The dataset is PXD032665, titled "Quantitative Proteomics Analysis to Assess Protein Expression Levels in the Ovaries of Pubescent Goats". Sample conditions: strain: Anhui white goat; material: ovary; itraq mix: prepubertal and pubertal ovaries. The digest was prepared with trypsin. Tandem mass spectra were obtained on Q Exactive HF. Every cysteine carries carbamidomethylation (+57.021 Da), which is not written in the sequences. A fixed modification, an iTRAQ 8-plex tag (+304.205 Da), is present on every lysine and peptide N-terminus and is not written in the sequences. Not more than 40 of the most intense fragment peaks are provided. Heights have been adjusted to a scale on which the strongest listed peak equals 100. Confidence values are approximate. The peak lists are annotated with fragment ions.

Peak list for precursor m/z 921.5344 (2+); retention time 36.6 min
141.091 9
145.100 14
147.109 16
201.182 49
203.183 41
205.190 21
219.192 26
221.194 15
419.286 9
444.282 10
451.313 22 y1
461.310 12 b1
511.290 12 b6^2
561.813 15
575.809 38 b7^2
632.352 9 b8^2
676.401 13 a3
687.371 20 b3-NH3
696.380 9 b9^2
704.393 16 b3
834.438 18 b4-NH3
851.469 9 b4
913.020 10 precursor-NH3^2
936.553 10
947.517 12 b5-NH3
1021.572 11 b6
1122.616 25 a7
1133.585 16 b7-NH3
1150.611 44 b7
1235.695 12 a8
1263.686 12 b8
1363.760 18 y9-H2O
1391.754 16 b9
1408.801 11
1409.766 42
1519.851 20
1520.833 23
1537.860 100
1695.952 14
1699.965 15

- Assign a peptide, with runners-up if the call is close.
  RNEFLGELQK (near certain, 99%)

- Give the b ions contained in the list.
  b1, b3, b4, b6, b7, b8 and b9.

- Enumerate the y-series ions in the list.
  y1.